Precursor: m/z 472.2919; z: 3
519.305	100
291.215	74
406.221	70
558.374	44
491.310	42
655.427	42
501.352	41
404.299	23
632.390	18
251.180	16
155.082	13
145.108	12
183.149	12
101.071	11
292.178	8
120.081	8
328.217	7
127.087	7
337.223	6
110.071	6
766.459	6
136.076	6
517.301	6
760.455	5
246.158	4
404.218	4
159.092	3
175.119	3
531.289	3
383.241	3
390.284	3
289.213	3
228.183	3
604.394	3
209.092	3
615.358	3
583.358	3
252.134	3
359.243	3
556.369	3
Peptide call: [iTRAQ4plex]-FNIIQPGPIK[iTRAQ4plex] (99%)
PTMs: an iTRAQ 4-plex tag on the N-terminus and an iTRAQ 4-plex tag on K10
Theoretical neutral mass: 1413.8588 Da
Precursor mass error: -3.4 ppm
Bond coverage: 9 of 9
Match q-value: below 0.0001
Protein's organism: Mus musculus
Precursor neutral mass: 1413.854 Da
Matched peaks: 101.07 = Q immonium, 120.08 = F immonium, 127.09 = internal-PG-28, 145.11 = cleaved tag, 155.08 = internal-PG, 251.18 = y3^2, 252.13 = internal-PGP, 291.22 = y1, 292.18 = b1, 328.22 = y5^2, 337.22 = y8^3, 404.30 = y2, 406.22 = b2, 491.31 = a3, 501.35 = y3, 519.31 = b3, 558.37 = y4, 604.39 = a4, 615.36 = b4-17, 632.39 = b4, 655.43 = y5, 760.46 = b5, 766.46 = y6-17

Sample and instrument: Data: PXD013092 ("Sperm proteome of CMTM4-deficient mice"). The sample was prepared from Mus musculus. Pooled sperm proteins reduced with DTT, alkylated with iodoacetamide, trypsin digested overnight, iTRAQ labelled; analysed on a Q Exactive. Sample details: material: sperm; itraq mix: Cmtm4 knockout and wild type. The protease here was trypsin. Tandem mass spectra were obtained on Q Exactive.